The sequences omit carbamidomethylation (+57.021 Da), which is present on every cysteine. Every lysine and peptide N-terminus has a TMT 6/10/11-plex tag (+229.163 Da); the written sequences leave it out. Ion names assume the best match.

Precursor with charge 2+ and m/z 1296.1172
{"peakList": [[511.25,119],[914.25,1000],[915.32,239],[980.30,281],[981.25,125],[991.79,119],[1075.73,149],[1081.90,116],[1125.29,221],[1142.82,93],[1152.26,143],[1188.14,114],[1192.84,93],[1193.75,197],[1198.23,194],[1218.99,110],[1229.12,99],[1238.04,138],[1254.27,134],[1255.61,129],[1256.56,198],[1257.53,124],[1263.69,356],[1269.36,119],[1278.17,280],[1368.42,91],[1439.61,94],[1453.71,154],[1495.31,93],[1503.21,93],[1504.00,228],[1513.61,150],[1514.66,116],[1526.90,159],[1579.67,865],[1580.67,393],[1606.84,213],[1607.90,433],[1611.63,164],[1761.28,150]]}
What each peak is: 914.25 [y8] | 1152.26 [y10] | 1611.63 [y15] | 511.25 [b3] | 980.30 [b7] | 1368.42 [b11] | 1125.29 [y11-H3PO4] | 1254.27 [y12-H3PO4] | 1513.61 [y15-H3PO4] | 991.79 [y19-H3PO4++] | 1579.67 [b14-H3PO4] | 1439.61 [b12 or y13] | 915.32 [y8 13C] | 981.25 [b7 13C] | 1514.66 [y15-H3PO4 13C] | 1580.67 [b14-H3PO4 13C]
Interpretation: LPAPQEDTASEAGT[+79.9663]PQGEVQTR
Confidence: medium, 70%
Alternative assignments: LPAPQEDTAS[+79.9663]EAGTPQGEVQTR [very low, 15%]
From protein: RNA-binding protein Raly (Raly, Q64012); Taxon: Mus musculus

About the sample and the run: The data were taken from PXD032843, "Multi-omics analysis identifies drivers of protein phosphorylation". In terms of species, the sample is from Mus musculus. Recorded for this sample: strain: Collaborative Cross strains (mixed in multiplex); material: liver; treatment: fasted 6 hours; extract: Fe-NTA phosphopeptide enrichment; multiplexed samples: male and female mice of 58 Collaborative Cross strains plus pooled reference. For digestion, trypsin was used. Fragmentation mode: CID. The fragment scans are low resolution (about ±0.5 m/z).